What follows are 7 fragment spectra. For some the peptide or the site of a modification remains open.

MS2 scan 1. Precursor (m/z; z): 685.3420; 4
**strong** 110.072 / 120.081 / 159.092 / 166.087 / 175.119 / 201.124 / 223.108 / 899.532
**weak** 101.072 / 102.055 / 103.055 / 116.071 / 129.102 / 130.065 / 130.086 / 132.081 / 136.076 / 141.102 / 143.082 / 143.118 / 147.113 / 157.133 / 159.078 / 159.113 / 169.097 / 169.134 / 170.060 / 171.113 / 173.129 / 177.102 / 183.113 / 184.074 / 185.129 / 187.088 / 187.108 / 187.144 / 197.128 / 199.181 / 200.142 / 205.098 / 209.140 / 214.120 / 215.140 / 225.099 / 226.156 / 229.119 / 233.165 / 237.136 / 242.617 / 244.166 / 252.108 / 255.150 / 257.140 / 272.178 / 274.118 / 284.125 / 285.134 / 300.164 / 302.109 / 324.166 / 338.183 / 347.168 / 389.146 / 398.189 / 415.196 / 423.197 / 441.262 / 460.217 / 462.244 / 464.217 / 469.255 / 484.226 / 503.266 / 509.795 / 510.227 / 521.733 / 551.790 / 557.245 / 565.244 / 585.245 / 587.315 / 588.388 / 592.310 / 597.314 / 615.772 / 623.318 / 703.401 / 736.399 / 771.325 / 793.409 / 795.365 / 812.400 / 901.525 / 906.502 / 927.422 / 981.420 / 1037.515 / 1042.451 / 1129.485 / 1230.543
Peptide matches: {"VSDWLLSHVADLGLTSDDQSLHGDR via the M+2 peak": "90%"}
Cleavages seen: 10 of 24 | Protein match: Uncharacterized protein (NCU03830, Q7S7R3)
Peak annotations: imm(Q) (101.072), imm(H) (110.072), imm(W) (159.092), a2 (159.113), b2-H2O (169.097), y1 (175.119), b2 (187.108), y4 2+ (242.617), b3-H2O (284.125), internal SHV (324.166), internal LSH (338.183), y3 (347.168), internal SDW (389.146), y7-NH3 2+ (398.189), internal DWL (415.196), internal HVAD (423.197), y8 2+ (464.217), y4 (484.226), y9 2+ (521.733), y10 2+ (565.244), y5 (597.314), y11 2+ (615.772), y7 (812.400), y8 (927.422), y9 (1042.451), y10 (1129.485), y11 (1230.543)

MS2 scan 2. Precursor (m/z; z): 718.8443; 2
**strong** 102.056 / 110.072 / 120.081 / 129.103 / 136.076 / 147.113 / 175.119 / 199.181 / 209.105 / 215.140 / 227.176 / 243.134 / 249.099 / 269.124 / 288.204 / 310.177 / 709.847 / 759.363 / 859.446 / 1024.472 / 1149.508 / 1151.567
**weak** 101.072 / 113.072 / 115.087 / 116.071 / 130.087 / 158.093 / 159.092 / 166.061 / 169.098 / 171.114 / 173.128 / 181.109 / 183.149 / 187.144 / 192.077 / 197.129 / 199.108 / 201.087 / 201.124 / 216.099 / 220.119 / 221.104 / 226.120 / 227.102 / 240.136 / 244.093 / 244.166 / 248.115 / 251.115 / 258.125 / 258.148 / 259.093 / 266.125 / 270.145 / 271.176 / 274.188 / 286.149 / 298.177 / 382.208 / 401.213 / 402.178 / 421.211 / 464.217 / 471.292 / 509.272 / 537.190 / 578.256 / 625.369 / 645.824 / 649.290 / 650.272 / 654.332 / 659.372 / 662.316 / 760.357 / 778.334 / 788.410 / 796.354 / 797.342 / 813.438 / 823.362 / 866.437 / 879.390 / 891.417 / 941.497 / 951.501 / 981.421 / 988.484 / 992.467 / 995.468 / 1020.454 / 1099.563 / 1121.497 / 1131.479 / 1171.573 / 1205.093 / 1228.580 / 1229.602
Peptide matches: {"TAEFEAQ[+0.9840]QARER": "40%", "other": "60%"}
Peak annotations: imm(Q) (101.072), imm(E) (102.056), imm(F) (120.081), y1-NH3 (158.093), y1 (175.119), b5 (578.256), b6 (649.290), y5 (659.372), precursor-H2O 2+ (709.847), b7 (778.334), y6 (788.410), y7 (859.446), y8 (988.484)

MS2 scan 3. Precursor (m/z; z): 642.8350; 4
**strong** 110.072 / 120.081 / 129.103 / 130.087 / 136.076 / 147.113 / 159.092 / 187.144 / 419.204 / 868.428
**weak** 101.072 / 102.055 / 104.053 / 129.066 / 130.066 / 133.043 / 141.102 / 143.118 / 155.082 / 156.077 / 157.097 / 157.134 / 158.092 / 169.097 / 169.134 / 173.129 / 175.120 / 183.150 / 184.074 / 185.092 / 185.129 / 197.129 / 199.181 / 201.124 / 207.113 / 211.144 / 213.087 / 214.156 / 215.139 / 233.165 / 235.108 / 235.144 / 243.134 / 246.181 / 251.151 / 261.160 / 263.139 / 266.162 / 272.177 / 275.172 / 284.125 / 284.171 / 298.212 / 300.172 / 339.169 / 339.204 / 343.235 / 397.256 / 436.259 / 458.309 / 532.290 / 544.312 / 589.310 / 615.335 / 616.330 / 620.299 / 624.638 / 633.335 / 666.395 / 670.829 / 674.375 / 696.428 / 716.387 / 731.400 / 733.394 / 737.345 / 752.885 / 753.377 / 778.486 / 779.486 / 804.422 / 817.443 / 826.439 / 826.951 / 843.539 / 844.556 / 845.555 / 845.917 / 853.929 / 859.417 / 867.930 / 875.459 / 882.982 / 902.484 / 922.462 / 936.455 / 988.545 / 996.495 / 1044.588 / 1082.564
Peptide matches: {"RFDLTPVFNREETEHWLLHK via the M+1 peak": "99%"}
Cleavages seen: 10 of 19 | Protein match: Glycylpeptide N-tetradecanoyltransferase (gtt-1, Q7S3C8)
Peak annotations: imm(E) (102.055), imm(H) (110.072), imm(F) (120.081), y1-H2O (129.103), y1-NH3 (130.087), y1 (147.113), imm(W) (159.092), y2-H2O (266.162), y2 (284.171), y3 (397.256), b3 (419.204), b4 (532.290), b5-H2O (615.335), b15 3+ (624.638), b5 (633.335), y5 (696.428), b12 2+ (752.885), y19 3+ (804.422), b14-NH3 2+ (859.417), b14 2+ (867.930), b14 2+ isotope (868.428), b15 2+ (936.455)

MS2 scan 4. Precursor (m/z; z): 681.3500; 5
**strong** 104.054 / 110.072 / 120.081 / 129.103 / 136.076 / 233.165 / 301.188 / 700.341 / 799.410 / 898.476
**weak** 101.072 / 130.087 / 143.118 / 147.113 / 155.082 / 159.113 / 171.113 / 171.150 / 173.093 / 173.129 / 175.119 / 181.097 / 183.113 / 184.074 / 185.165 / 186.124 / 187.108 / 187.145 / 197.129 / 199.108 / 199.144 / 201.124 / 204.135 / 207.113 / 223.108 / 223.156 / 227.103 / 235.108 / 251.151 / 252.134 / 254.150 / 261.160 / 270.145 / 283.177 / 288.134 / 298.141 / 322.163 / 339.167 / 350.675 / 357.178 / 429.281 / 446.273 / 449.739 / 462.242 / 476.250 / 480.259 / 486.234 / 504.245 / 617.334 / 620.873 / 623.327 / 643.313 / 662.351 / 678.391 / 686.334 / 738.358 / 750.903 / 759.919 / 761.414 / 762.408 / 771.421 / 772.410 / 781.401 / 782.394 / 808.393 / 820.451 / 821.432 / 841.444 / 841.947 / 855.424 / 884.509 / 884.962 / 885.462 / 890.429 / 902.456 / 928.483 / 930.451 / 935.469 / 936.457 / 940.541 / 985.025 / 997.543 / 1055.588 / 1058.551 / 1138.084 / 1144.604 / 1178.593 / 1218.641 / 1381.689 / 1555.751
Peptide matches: {"HLTQYGVMPTASFLSSYYDSLRPSIGTKPGK via the M+1 peak": "99%"}
Cleavages seen: 18 of 30 | Protein match: AMP-dependent synthetase/ligase domain-containing protein (NCU01170, Q1K863)
Peak annotations: imm(Q) (101.072), imm(M) (104.054), imm(H) (110.072), imm(F) (120.081), y1-H2O (129.103), y1-NH3 (130.087), imm(Y) (136.076), internal IG-CO (143.118), y1 (147.113), internal PG (155.082), internal IG (171.113), internal TA (173.093), internal LS-CO (173.129), internal PT-H2O (181.097), internal LS-H2O (183.113), y2-H2O (186.124), y2-NH3 (187.108), internal PT (199.108), internal LS (201.124), y2 (204.135), internal SF-CO (207.113), a2 (223.156), internal FL-CO (233.165), internal SF (235.108), b2 (251.151), internal PTA-H2O (252.134), internal FL (261.160), internal PTA (270.145), y3-H2O (283.177), y3 (301.188), b5 2+ (322.163), b6 2+ (350.675), internal PTAS (357.178), y4 (429.281), b4-H2O (462.242), b4 (480.259), internal PTASF (504.245), internal PTASFL (617.334), y12 2+ (620.873), b5 (643.313), y13 2+ (678.391), b6 (700.341), y14-H2O 2+ (750.903), y14 2+ (759.919), a7 (771.421), b7-H2O (781.401), b7-NH3 (782.394), b7 (799.410), b15-H2O 2+ (808.393), y15 2+ (841.444), y15 2+ isotope (841.947), y16 2+ (884.962), y16 2+ isotope (885.462), a8 (902.456), y17 2+ (928.483), b8 (930.451), y18 2+ (985.025), y19 2+ (1058.551)

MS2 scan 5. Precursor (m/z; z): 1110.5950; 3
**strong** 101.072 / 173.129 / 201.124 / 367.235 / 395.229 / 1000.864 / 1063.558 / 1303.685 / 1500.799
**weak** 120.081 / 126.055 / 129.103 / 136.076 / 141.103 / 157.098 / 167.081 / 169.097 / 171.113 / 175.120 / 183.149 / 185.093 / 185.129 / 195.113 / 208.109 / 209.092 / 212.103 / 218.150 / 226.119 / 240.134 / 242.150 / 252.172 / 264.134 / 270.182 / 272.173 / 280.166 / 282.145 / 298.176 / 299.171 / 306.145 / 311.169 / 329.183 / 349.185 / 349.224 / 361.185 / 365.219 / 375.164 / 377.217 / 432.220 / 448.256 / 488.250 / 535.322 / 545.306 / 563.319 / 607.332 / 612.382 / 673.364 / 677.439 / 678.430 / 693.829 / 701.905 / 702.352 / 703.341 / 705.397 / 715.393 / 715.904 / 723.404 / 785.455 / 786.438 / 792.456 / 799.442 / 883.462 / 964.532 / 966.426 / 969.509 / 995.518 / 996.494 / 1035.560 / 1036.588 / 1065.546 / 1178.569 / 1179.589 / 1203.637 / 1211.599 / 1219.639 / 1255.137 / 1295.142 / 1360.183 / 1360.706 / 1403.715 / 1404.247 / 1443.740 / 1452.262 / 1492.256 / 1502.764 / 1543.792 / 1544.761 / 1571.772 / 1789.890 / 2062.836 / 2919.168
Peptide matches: {"SLQPPSIPAPGQRPIFAPAPQDYNIQLAGER via the M+1 peak": "99%"}
Cleavages seen: 17 of 30 | Protein match: RNA binding effector protein Scp160 (NCU03897, V5IM50)
Peak annotations: imm(Q) (101.072), imm(F) (120.081), imm(Y) (136.076), internal PA-CO (141.103), internal PS-CO (157.098), internal PS-H2O (167.081), internal PA (169.097), a2 (173.129), y1 (175.120), internal PS (185.093), internal LA (185.129), internal PP (195.113), b2 (201.124), internal QP (226.119), internal APA (240.134), internal LQ (242.150), internal PPS-H2O (264.134), internal PSI-H2O (280.166), internal PPS (282.145), internal PSI (298.176), b3-H2O (311.169), b3 (329.183), y3 (361.185), internal PPSI (395.229), y4 (432.220), y5 (545.306), internal PPSIPA (563.319), internal PAPGQR (607.332), y6 (673.364), y12-NH3 2+ (693.829), y12 2+ (702.352), b7-H2O (705.397), b7 (723.404), y7 (786.438), y8-NH3 (883.462), y28 3+ (1000.864), y9 (1063.558), y10 (1178.569), y22 2+ (1219.639), y23 2+ (1255.137), y24 2+ (1303.685), y12 (1403.715), y27-NH3 2+ (1443.740), y27 2+ (1452.262), y28-NH3 2+ (1492.256), y28 2+ (1500.799), y14 (1571.772), y16 (1789.890)

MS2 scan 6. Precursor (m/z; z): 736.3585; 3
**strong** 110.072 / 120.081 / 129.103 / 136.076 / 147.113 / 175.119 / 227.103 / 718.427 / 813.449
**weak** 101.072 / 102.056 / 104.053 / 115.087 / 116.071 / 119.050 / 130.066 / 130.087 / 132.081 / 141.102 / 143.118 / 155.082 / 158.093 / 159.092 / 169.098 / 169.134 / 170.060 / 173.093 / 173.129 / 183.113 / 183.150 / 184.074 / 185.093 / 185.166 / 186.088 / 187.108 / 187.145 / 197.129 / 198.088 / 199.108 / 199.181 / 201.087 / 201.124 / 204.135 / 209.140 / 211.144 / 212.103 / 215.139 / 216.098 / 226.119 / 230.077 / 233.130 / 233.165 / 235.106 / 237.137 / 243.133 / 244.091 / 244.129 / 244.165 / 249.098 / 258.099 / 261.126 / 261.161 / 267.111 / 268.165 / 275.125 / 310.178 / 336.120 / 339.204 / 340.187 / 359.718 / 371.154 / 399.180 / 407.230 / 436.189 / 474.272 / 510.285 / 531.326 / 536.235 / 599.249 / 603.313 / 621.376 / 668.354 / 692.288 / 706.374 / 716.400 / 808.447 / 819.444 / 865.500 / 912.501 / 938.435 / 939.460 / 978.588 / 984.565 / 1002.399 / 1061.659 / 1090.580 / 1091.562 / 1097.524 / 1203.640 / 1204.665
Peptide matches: {"HHNFSSYEPELFPGLIYR via the M+1 peak": "90%"}
Cleavages seen: 8 of 17 | Protein match: TATA-binding protein (NCU04770, Q7RVB4)
Peak annotations: imm(E) (102.056), imm(H) (110.072), imm(F) (120.081), imm(Y) (136.076), y1-NH3 (158.093), y1 (175.119), internal PGL (268.165), b2 (275.125), internal PEL (340.187), y6 2+ (359.718), b3-H2O (371.154), internal HNF (399.180), b4 (536.235), y5 (621.376), b6-H2O (692.288), y6 (718.427), y7 (865.500), y8 (978.588), b8 (1002.399), y9-NH3 (1090.580), y10 (1204.665)

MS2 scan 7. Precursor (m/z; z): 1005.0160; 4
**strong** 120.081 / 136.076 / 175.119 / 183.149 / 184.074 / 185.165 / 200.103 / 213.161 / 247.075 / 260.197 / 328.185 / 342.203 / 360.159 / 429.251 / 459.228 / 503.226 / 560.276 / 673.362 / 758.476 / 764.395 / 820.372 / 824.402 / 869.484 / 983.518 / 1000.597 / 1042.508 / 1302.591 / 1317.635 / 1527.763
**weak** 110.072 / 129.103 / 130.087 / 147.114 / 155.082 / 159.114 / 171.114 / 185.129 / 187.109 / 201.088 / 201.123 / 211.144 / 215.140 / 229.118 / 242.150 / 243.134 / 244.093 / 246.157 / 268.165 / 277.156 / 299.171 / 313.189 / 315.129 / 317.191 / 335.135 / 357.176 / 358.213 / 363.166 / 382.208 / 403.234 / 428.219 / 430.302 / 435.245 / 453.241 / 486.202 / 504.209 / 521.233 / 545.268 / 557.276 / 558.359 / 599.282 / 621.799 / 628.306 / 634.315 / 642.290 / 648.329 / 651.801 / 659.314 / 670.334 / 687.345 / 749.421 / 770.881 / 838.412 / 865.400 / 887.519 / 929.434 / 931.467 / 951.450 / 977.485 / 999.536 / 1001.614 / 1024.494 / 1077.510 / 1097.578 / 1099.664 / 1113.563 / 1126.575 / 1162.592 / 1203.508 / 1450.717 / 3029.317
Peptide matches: {"SVGNYIADPDGNVLLDVYAQIASIPIGYNNPVLQDAAR via the M+1 peak": "85%", "other": "15%"}
Cleavages seen: 16 of 37 | Protein match: 4-aminobutyrate aminotransferase (NCU08998, U9W589)
Peak annotations: imm(Y) (136.076), a2 (159.114), y1 (175.119), b2 (187.109), y2 (246.157), internal PIG (268.165), internal QDA (315.129), y3 (317.191), y6-H2O 2+ (328.185), internal GNY (335.135), internal LLD (342.203), internal LQD (357.176), internal YAQ (363.166), y8 2+ (435.245), b5-H2O (503.226), b5-NH3 (504.209), b5 (521.233), internal PIGYN (545.268), y5 (560.276), b6 (634.315), internal PIGYNN (659.314), y6 (673.362), b7-H2O (687.345), y14 2+ (764.395), b8 (820.372), y8 (869.484), y9 (983.518), y10 (1097.578), b12 (1203.508), b13 (1302.591), y12 (1317.635), y14 (1527.763)

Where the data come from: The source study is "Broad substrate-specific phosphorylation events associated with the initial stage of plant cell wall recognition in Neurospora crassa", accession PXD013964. The sample was sourced from Neurospora crassa. Sample conditions: strain: FGSC 2489; genotype: wild type; medium: Vogel's salts, pre-grown on 2% sucrose; treatment: D-galacturonic acid + L-rhamnose; dose: 1 mM each; time: 2 minute. Protease: trypsin. Note that the instrument was Q Exactive.